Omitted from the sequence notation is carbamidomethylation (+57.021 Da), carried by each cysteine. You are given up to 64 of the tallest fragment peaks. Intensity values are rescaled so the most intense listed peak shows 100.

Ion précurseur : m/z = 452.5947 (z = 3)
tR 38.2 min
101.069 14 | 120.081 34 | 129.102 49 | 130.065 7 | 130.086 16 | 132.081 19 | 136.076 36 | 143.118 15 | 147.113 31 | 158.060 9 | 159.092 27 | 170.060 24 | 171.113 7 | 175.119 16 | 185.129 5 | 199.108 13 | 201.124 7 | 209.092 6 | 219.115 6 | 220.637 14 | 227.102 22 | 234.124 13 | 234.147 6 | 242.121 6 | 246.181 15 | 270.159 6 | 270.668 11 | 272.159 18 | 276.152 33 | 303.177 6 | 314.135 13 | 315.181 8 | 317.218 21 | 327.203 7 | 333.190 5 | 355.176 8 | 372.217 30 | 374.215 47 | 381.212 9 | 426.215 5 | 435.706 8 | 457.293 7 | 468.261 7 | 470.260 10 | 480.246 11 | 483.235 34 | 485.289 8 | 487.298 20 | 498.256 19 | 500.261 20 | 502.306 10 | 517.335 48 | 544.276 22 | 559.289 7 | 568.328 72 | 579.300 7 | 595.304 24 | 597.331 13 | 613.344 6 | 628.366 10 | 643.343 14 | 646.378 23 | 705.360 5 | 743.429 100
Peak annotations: y1 (147.11), y2 (246.18), y3 (317.22), y5 (517.34), y6 (646.38), y7 (743.43), y7^2+ (372.22), b2 (315.18), b4 (485.29), b5 (613.34), y1-H2O (129.10), y1-NH3 (130.09), y6-H2O (628.37), b3-NH3 (355.18), b4-NH3 (468.26), a4 (457.29), int SLA (272.16), int PES (314.14), int PESLA (498.26), immonium Q (101.07), immonium W (159.09)
Proposed peptide: WKGIQPESLAVK
Estimated confidence: very strong
Also possible: none found
Modifications: none
Formula: C63H102N16O17
Theoretical neutral mass: 1354.7609 Da
Explained intensity: 42%
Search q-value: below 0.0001
Protein match: DUF4110 domain-containing protein (SMACR_00381, A0A8S8ZMV9)
Species: Sordaria macrospora
Order not fixed by the main ion series: W1-K2, G3-I4, S8-L9

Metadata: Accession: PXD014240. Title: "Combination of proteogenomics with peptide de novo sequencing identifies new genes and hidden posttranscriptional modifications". Derived from Sordaria macrospora. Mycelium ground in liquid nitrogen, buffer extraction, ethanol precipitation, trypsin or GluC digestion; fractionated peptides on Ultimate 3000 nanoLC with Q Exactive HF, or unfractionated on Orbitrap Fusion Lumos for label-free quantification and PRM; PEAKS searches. Sample conditions: strain: R19027 (wild type); genotype: wild type; genome: PRJNA391581; material: mycelium; time: 7 days; medium: BMM liquid medium; method: trypsin digestion, pH 8. Digestion: trypsin.